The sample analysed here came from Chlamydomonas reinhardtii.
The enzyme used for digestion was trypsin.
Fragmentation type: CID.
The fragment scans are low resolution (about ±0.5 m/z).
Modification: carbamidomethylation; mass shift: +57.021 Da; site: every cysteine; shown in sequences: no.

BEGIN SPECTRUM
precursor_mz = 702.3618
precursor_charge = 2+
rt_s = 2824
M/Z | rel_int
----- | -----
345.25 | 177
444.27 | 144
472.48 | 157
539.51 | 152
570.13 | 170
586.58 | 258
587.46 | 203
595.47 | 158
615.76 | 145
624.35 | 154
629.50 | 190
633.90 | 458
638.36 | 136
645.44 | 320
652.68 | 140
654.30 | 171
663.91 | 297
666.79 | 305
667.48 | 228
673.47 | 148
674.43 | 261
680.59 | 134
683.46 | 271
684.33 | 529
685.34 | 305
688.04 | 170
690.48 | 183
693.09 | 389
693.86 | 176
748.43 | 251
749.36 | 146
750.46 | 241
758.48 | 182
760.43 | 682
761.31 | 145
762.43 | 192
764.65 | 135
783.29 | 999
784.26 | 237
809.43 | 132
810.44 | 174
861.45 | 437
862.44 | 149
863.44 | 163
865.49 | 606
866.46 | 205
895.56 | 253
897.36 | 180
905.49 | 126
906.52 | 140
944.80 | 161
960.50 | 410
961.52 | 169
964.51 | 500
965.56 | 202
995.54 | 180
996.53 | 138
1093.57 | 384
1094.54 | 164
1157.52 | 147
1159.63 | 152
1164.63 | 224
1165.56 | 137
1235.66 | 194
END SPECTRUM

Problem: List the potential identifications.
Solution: APAAEVDYDALIR
ID confidence: near certain
Alternative assignments: none

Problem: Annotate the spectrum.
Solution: 865.49 (y7) | 964.51 (y8) | 693.09 (p-H2O++) | 1093.57 (y9) | 666.79 (y12++) | 750.46 (y6) | 1164.63 (y10) | 866.46 (y7 isotope) | 965.56 (y8 isotope) | 1235.66 (y11) | 654.30 (b7) | 1094.54 (y9 isotope) | 472.48 (y4) | 1165.56 (y10 isotope)

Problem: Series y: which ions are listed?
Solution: y4, y6, y7, y8, y9, y10, y11 and y12.

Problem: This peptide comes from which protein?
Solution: ATP-dependent Clp protease proteolytic subunit (CHLRE_07g331500v5, A8IH07), residues 377 to 389.